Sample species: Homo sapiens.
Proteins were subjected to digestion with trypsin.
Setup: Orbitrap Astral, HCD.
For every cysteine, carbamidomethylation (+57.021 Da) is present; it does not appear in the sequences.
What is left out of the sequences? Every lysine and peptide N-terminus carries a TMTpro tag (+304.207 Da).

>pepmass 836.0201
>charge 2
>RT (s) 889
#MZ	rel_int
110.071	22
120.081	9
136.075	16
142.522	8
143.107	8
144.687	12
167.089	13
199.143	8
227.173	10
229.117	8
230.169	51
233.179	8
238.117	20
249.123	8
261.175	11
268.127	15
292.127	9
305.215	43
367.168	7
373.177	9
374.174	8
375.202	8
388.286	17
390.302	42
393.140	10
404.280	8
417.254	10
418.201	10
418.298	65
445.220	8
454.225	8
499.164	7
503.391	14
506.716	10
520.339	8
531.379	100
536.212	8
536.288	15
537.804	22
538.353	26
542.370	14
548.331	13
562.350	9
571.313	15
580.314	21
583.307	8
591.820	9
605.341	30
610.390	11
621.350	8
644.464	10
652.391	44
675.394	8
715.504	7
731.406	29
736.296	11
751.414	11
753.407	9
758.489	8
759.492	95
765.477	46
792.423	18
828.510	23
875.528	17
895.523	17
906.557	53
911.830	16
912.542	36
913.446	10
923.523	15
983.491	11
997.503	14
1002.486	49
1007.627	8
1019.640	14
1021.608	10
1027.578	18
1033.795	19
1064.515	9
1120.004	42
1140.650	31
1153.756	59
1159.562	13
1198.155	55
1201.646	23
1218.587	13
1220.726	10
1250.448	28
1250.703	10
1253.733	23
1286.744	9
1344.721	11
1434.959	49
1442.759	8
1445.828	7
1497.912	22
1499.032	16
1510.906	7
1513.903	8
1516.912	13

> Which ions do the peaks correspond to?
[(120.081, "F immonium"), (305.215, "whole tag"), (375.202, "internal FLN"), (390.302, "a1+"), (418.298, "b1+"), (503.391, "a2+"), (520.339, "y2-H2O+"), (531.379, "b2+"), (538.353, "y2+"), (644.464, "b3+"), (652.391, "y3+"), (759.492, "b4+"), (765.477, "y4+"), (895.523, "y5-NH3+"), (906.557, "b5+"), (912.542, "y5+"), (1019.640, "b6+"), (1027.578, "y6+"), (1140.650, "y7+"), (1220.726, "b8+"), (1253.733, "y8+")]

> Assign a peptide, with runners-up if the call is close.
LILDFLNSK, probability 99%

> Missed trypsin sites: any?
The peptide contains none.

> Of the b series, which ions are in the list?
b1, b2, b3, b4, b5, b6 and b8.

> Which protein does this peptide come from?
WD repeat-containing protein 47 (WDR47, O94967), residues 17 to 25.